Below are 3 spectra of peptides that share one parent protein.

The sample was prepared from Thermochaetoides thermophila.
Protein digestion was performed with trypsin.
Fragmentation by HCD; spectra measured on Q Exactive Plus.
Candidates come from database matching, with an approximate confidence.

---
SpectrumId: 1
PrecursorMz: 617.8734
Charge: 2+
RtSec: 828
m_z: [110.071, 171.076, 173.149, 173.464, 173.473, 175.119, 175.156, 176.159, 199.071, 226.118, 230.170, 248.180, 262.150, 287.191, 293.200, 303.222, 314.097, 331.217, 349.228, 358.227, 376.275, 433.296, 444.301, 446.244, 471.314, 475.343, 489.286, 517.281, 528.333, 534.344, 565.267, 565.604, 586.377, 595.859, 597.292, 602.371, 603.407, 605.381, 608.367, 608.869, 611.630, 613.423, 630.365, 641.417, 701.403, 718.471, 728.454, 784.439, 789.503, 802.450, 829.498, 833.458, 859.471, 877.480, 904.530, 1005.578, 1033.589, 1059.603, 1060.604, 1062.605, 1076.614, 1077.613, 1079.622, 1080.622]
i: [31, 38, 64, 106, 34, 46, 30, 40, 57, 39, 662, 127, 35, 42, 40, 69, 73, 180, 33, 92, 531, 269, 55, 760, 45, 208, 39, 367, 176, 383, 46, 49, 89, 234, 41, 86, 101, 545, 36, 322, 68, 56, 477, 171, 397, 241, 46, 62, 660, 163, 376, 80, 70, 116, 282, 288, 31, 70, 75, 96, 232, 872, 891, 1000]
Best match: (+229.16)-TDALATGK(+229.16)
Assignment confidence: confident
Fragment matches: whole tag at 230.170, a(1)+ at 303.222, b(1)+ at 331.217, y(1)+ at 376.275, y(2)+ at 433.296, b(2)+ at 446.244, a(3)+ at 489.286, b(3)+ at 517.281, y(3)+ at 534.344, a(4)+ at 602.371, y(4)+ at 605.381, prec-H2O++ at 608.869, b(4)+ at 630.365, b(5)+ at 701.403, y(5)+ at 718.471, b(6)-H2O+ at 784.439, y(6)+ at 789.503, b(6)+ at 802.450, b(7)+ at 859.471, y(7)+ at 904.530

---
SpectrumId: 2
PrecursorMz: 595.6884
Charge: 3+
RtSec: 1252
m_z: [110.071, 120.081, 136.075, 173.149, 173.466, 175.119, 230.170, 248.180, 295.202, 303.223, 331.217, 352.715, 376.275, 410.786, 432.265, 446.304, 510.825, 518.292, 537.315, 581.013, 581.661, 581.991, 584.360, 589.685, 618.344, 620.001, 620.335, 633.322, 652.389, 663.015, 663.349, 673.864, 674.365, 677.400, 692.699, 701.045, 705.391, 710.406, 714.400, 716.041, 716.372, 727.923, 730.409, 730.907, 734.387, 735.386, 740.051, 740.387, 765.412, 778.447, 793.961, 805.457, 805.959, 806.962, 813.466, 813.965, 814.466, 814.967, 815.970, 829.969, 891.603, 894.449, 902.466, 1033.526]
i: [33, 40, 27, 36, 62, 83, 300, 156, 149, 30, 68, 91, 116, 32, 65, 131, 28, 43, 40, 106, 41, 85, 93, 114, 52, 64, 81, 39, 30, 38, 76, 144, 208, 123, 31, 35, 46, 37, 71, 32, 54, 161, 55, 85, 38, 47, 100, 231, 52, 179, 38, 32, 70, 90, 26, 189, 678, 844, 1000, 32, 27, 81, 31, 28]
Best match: (+229.16)-TTWFEASK(+229.16)K(+229.16)
Assignment confidence: confident
Fragment matches: imm. F at 120.081, whole tag at 230.170, a(1)+ at 303.223, b(1)+ at 331.217, y(1)+ at 376.275, y(3)++ at 410.786, b(2)+ at 432.265, y(4)++ at 446.304, y(5)++ at 510.825, y(6)++ at 584.360, prec-H2O+++ at 589.685, b(3)+ at 618.344, y(7)++ at 677.400, b(8)++ at 705.391, y(8)++ at 727.923, b(4)+ at 765.412, y(4)+ at 891.603, b(5)+ at 894.449

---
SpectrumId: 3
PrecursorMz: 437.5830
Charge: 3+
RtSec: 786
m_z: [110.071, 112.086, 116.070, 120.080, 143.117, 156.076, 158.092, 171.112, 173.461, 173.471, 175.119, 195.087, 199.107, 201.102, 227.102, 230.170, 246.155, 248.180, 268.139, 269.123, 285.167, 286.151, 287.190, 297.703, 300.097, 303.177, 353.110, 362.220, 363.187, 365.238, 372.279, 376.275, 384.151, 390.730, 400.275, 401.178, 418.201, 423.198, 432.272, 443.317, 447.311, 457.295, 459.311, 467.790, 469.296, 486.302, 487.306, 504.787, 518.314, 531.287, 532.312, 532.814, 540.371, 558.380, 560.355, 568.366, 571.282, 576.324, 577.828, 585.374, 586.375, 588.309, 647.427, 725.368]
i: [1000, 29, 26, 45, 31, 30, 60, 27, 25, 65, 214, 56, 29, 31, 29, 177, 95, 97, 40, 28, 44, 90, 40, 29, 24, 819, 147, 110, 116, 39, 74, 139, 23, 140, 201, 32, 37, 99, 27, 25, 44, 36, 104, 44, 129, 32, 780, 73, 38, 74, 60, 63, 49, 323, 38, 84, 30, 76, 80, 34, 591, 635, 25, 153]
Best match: (+229.16)-GISVHGIDQR
Assignment confidence: confident
Fragment matches: imm. H at 110.071, imm. R-NH3 at 112.086, internal GI-CO at 143.117, y(1)-NH3+ at 158.092, internal GI at 171.112, y(1)+ at 175.119, internal HG at 195.087, whole tag at 230.170, y(2)-H2O+ at 285.167, y(2)-NH3+ at 286.151, b(1)+ at 287.190, y(2)+ at 303.177, b(5)++ at 362.220, y(6)++ at 363.187, a(2)+ at 372.279, b(6)++ at 390.730, b(2)+ at 400.275, y(3)-NH3+ at 401.178, y(3)+ at 418.201, internal HGID at 423.198, a(3)+ at 459.311, b(3)-H2O+ at 469.296, b(3)+ at 487.306, b(8)++ at 504.787, y(4)+ at 531.287, a(4)+ at 558.380, b(4)-H2O+ at 568.366, y(5)-NH3+ at 571.282, b(4)+ at 586.375, y(5)+ at 588.309, y(6)+ at 725.368

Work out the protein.
Serine hydrolase-like protein (CTHT_0028350, G0S7J3, Chaetomium thermophilum).

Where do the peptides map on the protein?
GISVHGIDQR (57-66), TDALATGK (216-223), TTWFEASKK (244-252).

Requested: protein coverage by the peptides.
The sequence coverage is 27 of 317 residues, equal to 9%.